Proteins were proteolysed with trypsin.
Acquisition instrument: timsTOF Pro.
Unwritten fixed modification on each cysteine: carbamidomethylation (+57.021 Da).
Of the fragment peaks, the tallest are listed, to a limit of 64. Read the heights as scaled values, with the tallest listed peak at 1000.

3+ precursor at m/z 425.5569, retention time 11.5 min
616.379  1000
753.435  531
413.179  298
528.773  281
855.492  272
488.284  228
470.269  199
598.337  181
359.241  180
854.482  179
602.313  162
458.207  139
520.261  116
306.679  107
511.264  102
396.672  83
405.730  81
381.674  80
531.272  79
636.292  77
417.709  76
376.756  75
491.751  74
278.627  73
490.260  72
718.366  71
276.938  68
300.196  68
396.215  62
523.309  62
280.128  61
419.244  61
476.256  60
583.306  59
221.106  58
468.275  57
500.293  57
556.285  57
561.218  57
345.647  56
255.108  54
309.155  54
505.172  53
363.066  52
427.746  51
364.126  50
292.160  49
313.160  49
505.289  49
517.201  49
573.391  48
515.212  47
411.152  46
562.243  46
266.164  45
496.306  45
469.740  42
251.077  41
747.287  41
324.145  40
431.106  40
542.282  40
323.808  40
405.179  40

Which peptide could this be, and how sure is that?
{"AFSDTHKELAR": "99%"}

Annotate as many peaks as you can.
y5+ 616.379
y6+ 753.435
y9++ 528.773
y4+ 488.284
y4-H2O+ 470.269
y3+ 359.241
y7+ 854.482
y10++ 602.313
y9-NH3++ 520.261
y8-H2O++ 476.256
y7++ 427.746
internal HK 266.164

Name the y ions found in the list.
y3, y4, y5, y6, y7, y9 and y10.

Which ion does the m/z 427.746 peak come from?
What appears at m/z 427.746 is y7++, namely the last 7 residues (THKELAR), charge 2+.

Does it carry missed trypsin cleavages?
1, on the C-terminal side of K7.